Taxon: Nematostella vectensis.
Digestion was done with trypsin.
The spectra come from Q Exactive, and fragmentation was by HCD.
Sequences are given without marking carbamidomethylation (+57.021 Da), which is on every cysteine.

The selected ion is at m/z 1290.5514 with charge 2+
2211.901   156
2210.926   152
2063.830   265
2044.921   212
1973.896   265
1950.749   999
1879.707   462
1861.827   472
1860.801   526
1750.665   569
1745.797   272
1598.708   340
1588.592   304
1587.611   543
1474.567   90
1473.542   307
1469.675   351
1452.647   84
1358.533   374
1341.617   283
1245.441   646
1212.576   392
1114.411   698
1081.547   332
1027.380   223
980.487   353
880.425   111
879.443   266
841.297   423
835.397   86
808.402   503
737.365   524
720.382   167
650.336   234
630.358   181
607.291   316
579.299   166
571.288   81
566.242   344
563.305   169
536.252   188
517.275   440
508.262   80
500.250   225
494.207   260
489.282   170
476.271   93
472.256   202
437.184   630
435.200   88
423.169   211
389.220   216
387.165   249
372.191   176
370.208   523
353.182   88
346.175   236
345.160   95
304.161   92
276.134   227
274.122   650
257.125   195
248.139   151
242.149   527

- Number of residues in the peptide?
  It has 20 residues.

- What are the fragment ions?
  - 304.161: y2 +ER
- 435.200: y3 +M
- 566.242: y4 +M
- 841.297: y6 +CD
- 1027.380: y7 +W
- 1114.411: y8 +S
- 1245.441: y9 +M
- 1358.533: y10 +I
- 1587.611: y12 +ND
- 1750.665: y13 +Y
- 1879.707: y14 +E
- 1950.749: y15 +A
- 2063.830: y16 +I
- 242.149: b2 +LQ
- 370.208: b3 +Q
- 517.275: b4 +F
- 630.358: b5 +I
- 353.182: b3-17
- 500.250: b4-17
- 489.282: a4
- 248.139: int. QF-28
- 257.125: int. QQ
- 276.134: int. QF
- 389.220: int. QFI

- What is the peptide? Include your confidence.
  LQQFIAEYNDIMSWCDMMER
Confidence: near certain, 99%

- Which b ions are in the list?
  b2, b3, b4 and b5.

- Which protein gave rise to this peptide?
  Spectrin beta chain (NEMVEDRAFT_v1g165235, A7S1C0), residues 719 to 738.

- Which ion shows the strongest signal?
  The ion y15 accounts for m/z 1950.749: the last 15 residues (AEYNDIMSWCDMMER), charge 1+.

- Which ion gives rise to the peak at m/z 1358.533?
  The ion y10 gives the peak at m/z 1358.533; it corresponds to the last 10 residues (IMSWCDMMER), charge 1+.